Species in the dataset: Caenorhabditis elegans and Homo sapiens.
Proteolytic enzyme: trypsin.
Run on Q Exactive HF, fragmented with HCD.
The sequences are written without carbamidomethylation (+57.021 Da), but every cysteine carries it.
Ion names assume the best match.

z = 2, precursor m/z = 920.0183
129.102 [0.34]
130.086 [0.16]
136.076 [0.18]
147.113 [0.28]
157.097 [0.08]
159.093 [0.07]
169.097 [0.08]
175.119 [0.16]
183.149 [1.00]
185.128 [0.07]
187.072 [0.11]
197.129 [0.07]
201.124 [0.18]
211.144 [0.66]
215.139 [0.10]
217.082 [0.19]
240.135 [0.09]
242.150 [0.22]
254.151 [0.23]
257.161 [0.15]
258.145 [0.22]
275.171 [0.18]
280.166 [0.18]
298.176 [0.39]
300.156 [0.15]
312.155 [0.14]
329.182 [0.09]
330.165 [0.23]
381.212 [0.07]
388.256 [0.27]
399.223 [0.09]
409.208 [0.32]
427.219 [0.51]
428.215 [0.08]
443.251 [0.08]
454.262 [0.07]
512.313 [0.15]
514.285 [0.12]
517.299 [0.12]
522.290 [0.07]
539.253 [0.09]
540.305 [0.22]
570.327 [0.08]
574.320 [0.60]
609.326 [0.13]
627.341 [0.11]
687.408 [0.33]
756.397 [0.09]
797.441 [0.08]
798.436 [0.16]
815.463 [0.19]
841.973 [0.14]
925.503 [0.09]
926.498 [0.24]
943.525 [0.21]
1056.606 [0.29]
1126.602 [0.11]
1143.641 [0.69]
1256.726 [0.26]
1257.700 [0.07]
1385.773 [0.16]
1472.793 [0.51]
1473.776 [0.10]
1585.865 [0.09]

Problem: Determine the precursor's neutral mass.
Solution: It is 1838.022 Da, since (m/z − 1.00728) × 2 gives that value.

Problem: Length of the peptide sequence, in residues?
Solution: Peptide length = 17 residues.

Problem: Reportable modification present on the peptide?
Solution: None to report.

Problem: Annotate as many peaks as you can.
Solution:
147.113 → y1 +K
275.171 → y2 +Q
388.256 → y3 +L
517.299 → y4 +E
574.320 → y5 +G
687.408 → y6 +L
815.463 → y7 +Q
943.525 → y8 +Q
1056.606 → y9 +L
1143.641 → y10 +S
1256.726 → y11 +L
1385.773 → y12 +E
1472.793 → y13 +S
841.973 → y15 2+ +PL
157.097 → b2 +GV
254.151 → b3 +P
454.262 → b5 +LS
130.086 → y1-NH3
257.161 → y2-H2O
258.145 → y2-NH3
798.436 → y7-NH3
925.503 → y8-H2O
926.498 → y8-NH3
1126.602 → y10-NH3
129.102 → a2
183.149 → PL-CO internal
187.072 → GE internal
197.129 → VP internal
201.124 → LS internal
211.144 → PL internal
217.082 → SE internal
242.150 → LQ internal
280.166 → PLS-H2O internal
298.176 → PLS internal
300.156 → LGE internal
312.155 → LSE-H2O internal
329.182 → SLQ internal
330.165 → LSE internal
427.219 → PLSE internal
428.215 → QLGE internal
443.251 → LSEL internal
540.305 → PLSEL internal
627.341 → PLSELS internal

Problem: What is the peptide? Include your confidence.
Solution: GVPLSELSLQQLGELQK - 99%

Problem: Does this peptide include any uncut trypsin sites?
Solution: None were missed.

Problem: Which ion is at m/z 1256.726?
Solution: It is y11 at m/z 1256.726: the last 11 residues (LSLQQLGELQK), charge 1+.